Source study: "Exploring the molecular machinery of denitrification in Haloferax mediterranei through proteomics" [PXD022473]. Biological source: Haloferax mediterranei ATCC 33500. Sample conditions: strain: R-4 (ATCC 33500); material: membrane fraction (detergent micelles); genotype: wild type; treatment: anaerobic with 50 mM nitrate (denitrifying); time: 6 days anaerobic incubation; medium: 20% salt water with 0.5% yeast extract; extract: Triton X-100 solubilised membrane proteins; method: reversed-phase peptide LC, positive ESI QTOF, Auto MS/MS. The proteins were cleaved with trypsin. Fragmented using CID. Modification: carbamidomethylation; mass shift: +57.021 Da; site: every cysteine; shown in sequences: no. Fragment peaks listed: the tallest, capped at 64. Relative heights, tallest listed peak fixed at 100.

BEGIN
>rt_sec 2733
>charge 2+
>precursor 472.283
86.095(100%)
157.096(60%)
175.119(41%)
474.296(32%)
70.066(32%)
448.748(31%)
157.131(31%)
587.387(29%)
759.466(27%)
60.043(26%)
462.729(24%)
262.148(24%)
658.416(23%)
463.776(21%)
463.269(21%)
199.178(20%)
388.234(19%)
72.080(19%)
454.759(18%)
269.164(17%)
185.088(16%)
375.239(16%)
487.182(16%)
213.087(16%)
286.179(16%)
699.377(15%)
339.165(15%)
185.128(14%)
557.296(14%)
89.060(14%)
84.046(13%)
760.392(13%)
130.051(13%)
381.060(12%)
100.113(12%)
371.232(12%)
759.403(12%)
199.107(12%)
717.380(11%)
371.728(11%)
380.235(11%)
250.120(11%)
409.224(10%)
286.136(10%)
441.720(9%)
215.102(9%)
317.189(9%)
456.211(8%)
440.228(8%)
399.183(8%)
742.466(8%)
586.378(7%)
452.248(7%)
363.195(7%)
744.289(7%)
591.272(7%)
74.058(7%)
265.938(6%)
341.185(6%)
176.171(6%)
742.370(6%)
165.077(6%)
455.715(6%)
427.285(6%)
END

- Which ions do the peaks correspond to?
  60.043: a1
70.066: imm(P)
72.080: imm(V)
74.058: imm(T)
86.095: imm(L/I)
157.096: a2
157.131: int. AL-CO
175.119: y1
185.088: b2
185.128: int. AL
199.107: int. PT
262.148: y2
286.136: b3
339.165: b4-H2O
371.232: y7-H2O^2+
371.728: y7-NH3^2+
375.239: y3
380.235: y7^2+
452.248: b5-H2O
463.269: prec-H2O^2+
474.296: y4
587.387: y5
658.416: y6
759.466: y7

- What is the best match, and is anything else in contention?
  SPTALVLSR, 99%

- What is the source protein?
  Copper ABC transporter substrate-binding protein (nosD1, I3R2X7), residues 585 to 593.

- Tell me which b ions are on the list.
  b2 and b3.

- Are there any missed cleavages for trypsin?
  None were missed.

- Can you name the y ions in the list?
  y1, y2, y3, y4, y5, y6 and y7.